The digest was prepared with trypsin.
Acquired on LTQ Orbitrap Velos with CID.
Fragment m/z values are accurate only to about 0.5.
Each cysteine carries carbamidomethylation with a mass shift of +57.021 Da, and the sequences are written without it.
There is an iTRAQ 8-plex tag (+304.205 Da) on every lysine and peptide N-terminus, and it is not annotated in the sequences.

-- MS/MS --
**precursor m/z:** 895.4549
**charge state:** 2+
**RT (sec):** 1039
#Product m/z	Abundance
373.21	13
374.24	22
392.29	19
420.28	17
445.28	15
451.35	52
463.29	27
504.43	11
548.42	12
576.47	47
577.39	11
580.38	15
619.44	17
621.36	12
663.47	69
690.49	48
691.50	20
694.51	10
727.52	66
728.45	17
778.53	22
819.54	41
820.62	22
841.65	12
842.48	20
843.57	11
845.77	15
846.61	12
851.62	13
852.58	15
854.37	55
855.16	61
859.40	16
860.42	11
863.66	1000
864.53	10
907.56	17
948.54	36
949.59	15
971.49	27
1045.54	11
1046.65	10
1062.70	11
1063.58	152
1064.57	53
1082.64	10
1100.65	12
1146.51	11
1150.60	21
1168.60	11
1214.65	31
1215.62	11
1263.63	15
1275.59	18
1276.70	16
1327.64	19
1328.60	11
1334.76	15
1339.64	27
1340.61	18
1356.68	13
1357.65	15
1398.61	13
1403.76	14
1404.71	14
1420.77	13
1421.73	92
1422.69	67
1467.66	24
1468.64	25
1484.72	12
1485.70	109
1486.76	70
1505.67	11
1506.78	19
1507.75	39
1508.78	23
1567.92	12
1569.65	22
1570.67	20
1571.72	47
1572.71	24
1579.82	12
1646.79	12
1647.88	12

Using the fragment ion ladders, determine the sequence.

At charge 2+, a precursor m/z of 895.4549 gives a neutral mass of 1788.895 Da.

Stepping through the y ions from the C-terminus, beginning from water plus a proton (19.018):
y1 451.35: +432.33 = K(+304.21)
y3 727.52: +276.17 = a gap that fits E + F, or E + M(+15.99), or L/I + Y (order open)
y4 842.48: +114.96 = D
y5 971.49: +129.01 = E
y7 1214.65: +243.16 = a gap that fits D + Q, or E + N, or G + W, or R + S (order open)
Remainder from the last y ion to MH+: 575.25 = a gap that fits D + R, after taking off the terminal +304.21 (order open)

b series read N-terminus first; origin at a proton (1.007):
b2 463.29: +462.28 = a gap that fits A + S, or G + T, after taking off the terminal +304.21 (order open)
b3 576.47: +113.18 = L/I
b4 690.49: +114.02 = N
b5 819.54: +129.05 = E
b6 948.54: +129.00 = E
b7 1063.58: +115.04 = D
b9 1339.64: +276.06 = a gap that fits E + F, or E + M(+15.99), or L/I + Y (order open)
Whole peptide (MH+, less water) minus the last b ion: 432.25 = K(+304.21)

Combined: {462.28}LNEED{276.06}K. These steps give only the mass of each gap. L = Leu or Ile.

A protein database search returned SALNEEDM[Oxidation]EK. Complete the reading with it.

462.28: [iTRAQ8plex]-SA, 462.275 by calculation
276.06: M[Oxidation]E, 276.078 by calculation
Peptide mass: 1788.903 Da (calculated).

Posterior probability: 0.99
Marked peaks: 1063.58 (b7), 727.52 (y3), 1064.57 (b7 M+1), 451.35 (y1), 690.49 (b4), 576.47 (b3), 819.54 (b5), 948.54 (b6), 1214.65 (y7), 463.29 (b2), 1339.64 (b9), 971.49 (y5), 820.62 (b5 M+1), 842.48 (y4), 691.50 (b4 M+1), 1340.61 (b9 M+1), 728.45 (y3 M+1), 949.59 (b6 M+1), 1215.62 (y7 M+1), 577.39 (b3 M+1), 843.57 (y4 M+1)